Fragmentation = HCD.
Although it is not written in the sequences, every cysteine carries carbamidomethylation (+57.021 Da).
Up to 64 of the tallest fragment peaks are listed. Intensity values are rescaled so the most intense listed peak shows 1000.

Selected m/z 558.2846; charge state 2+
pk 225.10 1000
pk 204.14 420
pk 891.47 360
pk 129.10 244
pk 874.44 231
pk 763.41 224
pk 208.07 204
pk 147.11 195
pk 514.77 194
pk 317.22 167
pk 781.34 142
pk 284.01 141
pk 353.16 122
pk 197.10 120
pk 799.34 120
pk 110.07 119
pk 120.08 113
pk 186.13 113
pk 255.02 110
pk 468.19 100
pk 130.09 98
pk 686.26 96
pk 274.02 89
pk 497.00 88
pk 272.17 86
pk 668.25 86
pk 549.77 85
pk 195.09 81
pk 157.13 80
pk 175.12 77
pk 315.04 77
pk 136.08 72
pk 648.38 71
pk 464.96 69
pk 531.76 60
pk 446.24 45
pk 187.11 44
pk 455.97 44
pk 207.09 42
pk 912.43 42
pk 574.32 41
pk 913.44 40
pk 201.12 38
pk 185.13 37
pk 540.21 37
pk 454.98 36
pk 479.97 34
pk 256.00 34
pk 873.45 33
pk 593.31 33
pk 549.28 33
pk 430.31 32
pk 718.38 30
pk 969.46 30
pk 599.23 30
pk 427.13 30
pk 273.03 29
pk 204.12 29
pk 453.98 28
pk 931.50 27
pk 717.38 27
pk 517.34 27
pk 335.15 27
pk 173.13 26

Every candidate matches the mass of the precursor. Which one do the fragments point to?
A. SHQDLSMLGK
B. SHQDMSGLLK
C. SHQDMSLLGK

C (SHQDMSLLGK).

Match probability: 0.99
Interpreted peaks: 225.10 = b2, 204.14 = y2, 891.47 = y8, 129.10 = y1-H2O, 874.44 = y8-NH3, 763.41 = y7, 147.11 = y1, 514.77 = y9²⁺, 317.22 = y3, 781.34 = b7-H2O, 353.16 = b3, 197.10 = a2, 799.34 = b7, 110.07 = imm(H), 186.13 = y2-H2O, 468.19 = b4, 130.09 = y1-NH3, 686.26 = b6, 668.25 = b6-H2O, 549.77 = precursor-NH3²⁺, 648.38 = y6, 446.24 = y8²⁺, 187.11 = y2-NH3, 207.09 = b2-H2O, 912.43 = b8, 201.12 = int(SL), 873.45 = y8-H2O, 549.28 = precursor-H2O²⁺, 430.31 = y4, 969.46 = b9, 599.23 = b5, 517.34 = y5, 335.15 = b3-H2O, 173.13 = int(SL-CO)